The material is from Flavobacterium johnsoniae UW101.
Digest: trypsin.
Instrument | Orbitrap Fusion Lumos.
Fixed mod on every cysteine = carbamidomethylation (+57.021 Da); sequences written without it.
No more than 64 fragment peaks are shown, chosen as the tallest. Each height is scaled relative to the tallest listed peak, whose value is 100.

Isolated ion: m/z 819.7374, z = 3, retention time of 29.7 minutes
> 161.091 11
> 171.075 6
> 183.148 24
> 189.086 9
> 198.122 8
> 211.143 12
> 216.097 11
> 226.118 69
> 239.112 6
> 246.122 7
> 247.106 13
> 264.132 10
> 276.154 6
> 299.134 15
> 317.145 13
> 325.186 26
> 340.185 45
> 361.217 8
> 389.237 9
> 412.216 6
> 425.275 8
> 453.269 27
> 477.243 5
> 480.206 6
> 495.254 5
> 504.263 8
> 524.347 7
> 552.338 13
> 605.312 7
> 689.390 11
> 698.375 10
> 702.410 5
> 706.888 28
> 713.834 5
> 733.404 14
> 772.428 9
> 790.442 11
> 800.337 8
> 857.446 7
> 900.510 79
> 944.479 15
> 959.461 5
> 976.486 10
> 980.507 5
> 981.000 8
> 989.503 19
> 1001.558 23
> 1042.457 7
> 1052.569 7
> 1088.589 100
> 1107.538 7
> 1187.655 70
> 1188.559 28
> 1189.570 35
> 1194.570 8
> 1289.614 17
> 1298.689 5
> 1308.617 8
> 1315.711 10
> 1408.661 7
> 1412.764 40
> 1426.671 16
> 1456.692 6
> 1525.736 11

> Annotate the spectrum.
276.154 y2
389.237 y3
504.263 y4
605.312 y5
733.404 y6
976.486 y8
1188.559 y10
1289.614 y11
1426.671 y12
713.834 y12(2+)
1525.736 y13
989.503 y17(2+)
189.086 b2
317.145 b3
480.206 b4
959.461 y8-NH3
1408.661 y12-H2O
980.507 y17-H2O(2+)
171.075 b2-H2O
299.134 b3-H2O
161.091 a2
340.185 internal PIE
453.269 internal PIEI
552.338 internal PIEIV
689.390 internal PIEIVH
1189.570 y10 13C

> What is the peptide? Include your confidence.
{"TSQYPIEIVHTPDQDKTDLEK": "near certain"}
Probable co-eluting peptide: KVPQVSTPTLVEVSR (2+), giving y3 361.217, y6 702.410, y8 900.510, y9 1001.558, y10 1088.589, y11 1187.655, y12 1315.711, y13 1412.764